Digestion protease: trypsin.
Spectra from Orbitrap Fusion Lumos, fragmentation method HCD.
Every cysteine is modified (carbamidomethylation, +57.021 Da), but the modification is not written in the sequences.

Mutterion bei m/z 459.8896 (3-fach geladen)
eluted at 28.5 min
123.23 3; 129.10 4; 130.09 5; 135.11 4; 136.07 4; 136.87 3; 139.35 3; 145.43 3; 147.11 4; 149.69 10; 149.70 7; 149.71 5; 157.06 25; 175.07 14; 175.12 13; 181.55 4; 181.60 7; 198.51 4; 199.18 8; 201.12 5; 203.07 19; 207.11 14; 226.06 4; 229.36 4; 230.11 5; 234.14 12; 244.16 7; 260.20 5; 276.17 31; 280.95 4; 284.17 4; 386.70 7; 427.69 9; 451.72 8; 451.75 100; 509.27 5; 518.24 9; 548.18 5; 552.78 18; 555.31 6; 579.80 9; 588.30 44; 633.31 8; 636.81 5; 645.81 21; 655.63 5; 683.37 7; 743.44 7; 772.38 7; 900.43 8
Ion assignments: y1 (175.12) | y2 (276.17) | y5 (633.31) | y7²⁺ (451.75) | y8²⁺ (509.27) | y9²⁺ (552.78) | y10²⁺ (588.30) | y11²⁺ (645.81) | b2 (203.07) | y6-NH3 (772.38) | y6-NH3²⁺ (386.70) | y11-H2O²⁺ (636.81) | a2 (175.07)
Peptide call: SDASDIREVETR (confidence 99%)
Mods: none
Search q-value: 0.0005
Neutral mass: 1376.647 Da